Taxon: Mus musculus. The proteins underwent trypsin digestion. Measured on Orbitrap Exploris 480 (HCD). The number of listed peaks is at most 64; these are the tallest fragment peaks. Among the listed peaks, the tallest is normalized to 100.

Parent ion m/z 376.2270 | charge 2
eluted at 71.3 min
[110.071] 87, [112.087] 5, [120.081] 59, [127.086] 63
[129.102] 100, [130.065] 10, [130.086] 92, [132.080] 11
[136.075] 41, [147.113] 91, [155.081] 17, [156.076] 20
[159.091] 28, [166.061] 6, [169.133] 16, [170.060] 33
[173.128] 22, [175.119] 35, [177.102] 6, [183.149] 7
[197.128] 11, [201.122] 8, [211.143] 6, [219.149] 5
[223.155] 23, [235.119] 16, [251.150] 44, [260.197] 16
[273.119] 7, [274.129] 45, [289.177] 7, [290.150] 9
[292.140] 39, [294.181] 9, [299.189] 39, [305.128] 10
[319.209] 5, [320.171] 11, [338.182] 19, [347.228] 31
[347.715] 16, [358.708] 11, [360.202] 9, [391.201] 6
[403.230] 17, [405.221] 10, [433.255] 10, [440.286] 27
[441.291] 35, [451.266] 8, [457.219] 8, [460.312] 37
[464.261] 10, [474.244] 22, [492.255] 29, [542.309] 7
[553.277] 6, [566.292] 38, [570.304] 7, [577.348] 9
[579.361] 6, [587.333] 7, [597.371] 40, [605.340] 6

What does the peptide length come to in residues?
Its length is 7 residues.

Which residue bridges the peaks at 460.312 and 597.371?
Taking the difference yields 137.059, in agreement with histidine (H), residue mass 137.059.

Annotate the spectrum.
147.113 is y1 +K; 260.197 is y2 +L; 347.228 is y3 +S; 460.312 is y4 +L; 597.371 is y5 +H; 299.189 is y5(2+); 347.715 is y6(2+) +P; 155.081 is b2 +GP; 292.140 is b3 +H; 405.221 is b4 +L; 492.255 is b5 +S; 605.340 is b6 +L; 129.102 is y1-18; 130.086 is y1-17; 579.361 is y5-18; 274.129 is b3-18; 474.244 is b5-18; 587.333 is b6-18; 127.086 is a2; 464.261 is a5; 577.348 is a6; 173.128 is internal LS-28; 201.122 is internal LS; 223.155 is internal HL-28; 235.119 is internal PH; 251.150 is internal HL; 320.171 is internal HLS-18; 338.182 is internal HLS; 451.266 is internal HLSL; 110.071 is immonium H

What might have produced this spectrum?
GPHLSLK
Est. probability: 99%

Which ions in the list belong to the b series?
b2, b3, b4, b5 and b6.

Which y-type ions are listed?
y1, y2, y3, y4, y5 and y6.

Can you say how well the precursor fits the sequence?
Using the theoretical m/z of 376.2267, one obtains an error of +0.8 ppm.